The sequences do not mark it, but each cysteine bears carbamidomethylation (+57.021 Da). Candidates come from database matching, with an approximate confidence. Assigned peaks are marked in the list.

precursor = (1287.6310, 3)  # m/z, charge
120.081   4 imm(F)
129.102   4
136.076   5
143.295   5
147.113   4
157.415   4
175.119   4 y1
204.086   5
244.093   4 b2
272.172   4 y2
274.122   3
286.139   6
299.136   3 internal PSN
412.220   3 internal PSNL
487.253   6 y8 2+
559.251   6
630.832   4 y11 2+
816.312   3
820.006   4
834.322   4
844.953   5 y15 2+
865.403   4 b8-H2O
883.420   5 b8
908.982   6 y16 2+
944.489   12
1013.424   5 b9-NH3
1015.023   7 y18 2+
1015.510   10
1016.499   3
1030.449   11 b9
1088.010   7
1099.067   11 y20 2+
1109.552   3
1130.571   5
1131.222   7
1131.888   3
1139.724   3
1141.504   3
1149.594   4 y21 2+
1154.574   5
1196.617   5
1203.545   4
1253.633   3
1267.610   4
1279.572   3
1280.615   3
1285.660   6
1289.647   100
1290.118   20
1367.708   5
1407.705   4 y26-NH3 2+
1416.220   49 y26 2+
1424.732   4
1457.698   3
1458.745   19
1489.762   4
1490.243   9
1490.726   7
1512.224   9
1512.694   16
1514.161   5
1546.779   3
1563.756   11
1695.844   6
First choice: ENLDPSNLM(+15.99)PPPNQTPAPDQPFALSTVREESSIPR (prob. 90%)
Modifications: oxidation on M9
Molecular formula: C166H262N46O58S
Calculated monoisotopic mass: 3859.8687 Da
Mass error: +0.6 ppm
Intensity explained: 28%
Cleavages seen: 12 of 34
Source protein: Holocytochrome c-type synthase (HCCS, P53701)
Organism: Homo sapiens
Order not fixed by the main ion series: E1-N2, L3-L8, P10-Q14, P16-A17, P18-D19, P21-L24, S25-V27, R28-I33

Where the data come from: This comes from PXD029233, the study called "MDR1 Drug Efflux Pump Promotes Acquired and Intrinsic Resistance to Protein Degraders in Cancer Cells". The biological material was derived from Homo sapiens. Experimental condition: strain: SUM159; material: cancer cells; resistance: MZ1-resistant; extract: total proteome. The enzyme used for digestion was trypsin. Ions fragmented via HCD.